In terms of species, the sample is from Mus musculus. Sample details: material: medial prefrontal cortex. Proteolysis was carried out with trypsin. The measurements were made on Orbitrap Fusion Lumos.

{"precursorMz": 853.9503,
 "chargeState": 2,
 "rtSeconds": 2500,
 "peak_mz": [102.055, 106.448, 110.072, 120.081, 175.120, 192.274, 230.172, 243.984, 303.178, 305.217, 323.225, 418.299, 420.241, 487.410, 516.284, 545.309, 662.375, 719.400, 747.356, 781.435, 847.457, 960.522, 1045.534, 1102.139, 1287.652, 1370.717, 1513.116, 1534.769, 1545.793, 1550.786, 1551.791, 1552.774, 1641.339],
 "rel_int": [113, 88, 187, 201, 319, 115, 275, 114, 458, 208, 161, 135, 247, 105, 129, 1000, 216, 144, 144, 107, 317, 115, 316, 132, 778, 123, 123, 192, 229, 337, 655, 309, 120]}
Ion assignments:
175.12	y1 +R
303.18	y2 +Q
545.31	y4 +LE
747.36	y6 +SD
1045.53	y9 +GQL
1287.65	y11 +LE
420.24	b1 +[TMTpro]-D
662.38	b3 +LE
719.40	b4 +G
847.46	b5 +Q
960.52	b6 +L
102.06	imm(E)
305.22	intact tag
Ranked matches:
1) [TMTpro]-DLEGQLSDLEQR 99%
PTMs: a TMTpro tag on the N-terminus
Chemical formula: C65[13C]7H120N18[15N]2O27
Calculated mass: 1705.8807 Da
Precursor error: +3.1 ppm
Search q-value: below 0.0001
Taxon: Mus musculus
Measured neutral mass: 1705.886 Da
Order taken from the database: L2-E3, S7-D8, L9-E10